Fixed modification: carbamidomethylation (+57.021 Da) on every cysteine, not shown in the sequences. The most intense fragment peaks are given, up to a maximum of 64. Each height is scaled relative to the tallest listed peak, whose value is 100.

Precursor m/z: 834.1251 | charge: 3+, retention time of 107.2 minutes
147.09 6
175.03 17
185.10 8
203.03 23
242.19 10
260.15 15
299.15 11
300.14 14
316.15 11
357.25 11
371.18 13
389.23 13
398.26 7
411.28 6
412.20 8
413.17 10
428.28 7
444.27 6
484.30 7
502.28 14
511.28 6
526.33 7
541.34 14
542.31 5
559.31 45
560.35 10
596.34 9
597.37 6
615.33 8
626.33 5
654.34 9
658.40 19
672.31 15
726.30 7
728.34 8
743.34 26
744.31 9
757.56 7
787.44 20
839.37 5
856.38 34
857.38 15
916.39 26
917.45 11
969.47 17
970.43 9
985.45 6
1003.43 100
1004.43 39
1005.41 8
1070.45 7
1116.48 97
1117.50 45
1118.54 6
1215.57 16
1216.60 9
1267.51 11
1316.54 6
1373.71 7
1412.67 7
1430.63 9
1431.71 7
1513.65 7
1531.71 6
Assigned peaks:
y1 +K	147.09
y2 +L	260.15
y3 +E	389.23
y4 +L	502.28
y5 +G	559.31
y6 +V	658.40
y7 +E	787.44
y8 +E	916.39
y9 +S	1003.43
y10 +I	1116.48
y11 +V	1215.57
y13 +GT	1373.71
y14 +G	1430.63
y15 +T	1531.71
b2 +AM	203.03
b3 +L	316.15
b4 +Q	444.27
b6 +DI	672.31
b7 +A	743.34
b8 +I	856.38
b9 +L	969.47
b10 +T	1070.45
y2-H2O	242.19
y3-H2O	371.18
y4-H2O	484.30
y5-H2O	541.34
y9-H2O	985.45
y14-H2O	1412.67
y15-H2O++	757.56
b2-H2O	185.10
b3-NH3	299.15
b6-H2O	654.34
b7-NH3	726.30
b8-NH3	839.37
a2	175.03
y5 isotope	560.35
b7 isotope	744.31
y8 isotope	917.45
b9 isotope	970.43
y9 isotope	1004.43
y10 isotope	1117.50
y11 isotope	1216.60
y14 isotope	1431.71
Plausible peptides:
#1 AMLQDIAILTGGTVISEEVGLELK: firm
Modifications: none
Formula: C110H190N26O37S
Calculated mass: 2499.3506 Da
Precursor error: +1.2 ppm
Share of listed intensity explained: 83%
Cleavages seen: 20 of 23
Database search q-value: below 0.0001
Source protein: Chaperonin GroEL (groEL, D6GT67)
Precursor neutral mass: 2499.353 Da
Order not shown by the fragments: A1-M2, D5-I6, G12-T13

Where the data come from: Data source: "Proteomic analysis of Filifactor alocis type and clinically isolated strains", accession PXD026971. Sampled organism(s): Filifactor alocis. The sample: material: cells; medium: fastidious anaerobe agar; time: 3 days; extract: tryptic digest (PreOmics iST). The enzyme used for digestion was trypsin. Acquired on Orbitrap Fusion with HCD. Expect fragment mass errors of up to 0.5 m/z.